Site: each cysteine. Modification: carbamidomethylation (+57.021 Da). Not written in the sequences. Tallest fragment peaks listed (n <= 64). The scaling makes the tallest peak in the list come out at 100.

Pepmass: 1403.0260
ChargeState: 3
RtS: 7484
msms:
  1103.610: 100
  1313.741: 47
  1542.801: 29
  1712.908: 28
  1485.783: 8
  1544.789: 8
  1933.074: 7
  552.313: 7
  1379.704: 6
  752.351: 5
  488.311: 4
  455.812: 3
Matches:
* SGTLTYEAVKQTTDYGFGQSTCVGIGGDPIPGSNFIDILK	0.60
* anything else	0.40
Observed mass: 4206.056 Da
Fragment annotation: {"y4": 488.311, "y10++": 552.313, "b7": 752.351, "y10": 1103.610, "y12": 1313.741, "y14": 1485.783, "y15": 1542.801, "y17": 1712.908}

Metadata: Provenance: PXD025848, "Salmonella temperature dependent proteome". Sample source (organism): Salmonella enterica subsp. enterica serovar Typhimurium str. 14028S. Recorded for this sample: strain: 14028s (NCTC 12023); genotype: wild type; material: whole cell lysate; treatment: growth temperature 20 °C; medium: LB medium. The proteins had been digested by trypsin. Instrument used: Q Exactive.